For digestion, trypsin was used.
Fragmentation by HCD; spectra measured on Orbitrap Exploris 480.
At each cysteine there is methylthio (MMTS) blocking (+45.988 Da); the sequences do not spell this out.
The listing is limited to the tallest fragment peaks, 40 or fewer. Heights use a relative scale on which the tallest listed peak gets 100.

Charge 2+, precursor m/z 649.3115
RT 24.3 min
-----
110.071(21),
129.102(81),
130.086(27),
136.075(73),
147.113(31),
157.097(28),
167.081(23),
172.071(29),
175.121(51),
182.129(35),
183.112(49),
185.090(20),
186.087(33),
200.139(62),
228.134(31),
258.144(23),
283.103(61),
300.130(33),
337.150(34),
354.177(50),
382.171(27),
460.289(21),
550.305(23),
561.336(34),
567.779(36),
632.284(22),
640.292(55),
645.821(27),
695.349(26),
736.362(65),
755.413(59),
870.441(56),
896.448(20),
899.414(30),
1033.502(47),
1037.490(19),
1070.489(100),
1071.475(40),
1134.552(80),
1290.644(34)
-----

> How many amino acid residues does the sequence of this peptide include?
Peptide length = 11 residues.

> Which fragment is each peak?
175.12 y1 +R, 550.31 y4 +VFE, 736.36 y6 +GE, 899.41 y7 +Y, 1070.49 y9 +GN, 228.13 b2 +QV, 382.17 b4-17, 200.14 a2, 136.08 imm(Y)

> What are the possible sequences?
QVGNYGEVFER
Match probability: 99%

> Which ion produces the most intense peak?
m/z 1070.489: y9, the last 9 residues (GNYGEVFER), charge 1+.

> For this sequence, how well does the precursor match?
Theoretical m/z 649.3122; mass error -1.1 ppm.

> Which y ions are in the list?
y1, y4, y6, y7 and y9.

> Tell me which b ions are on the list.
b2.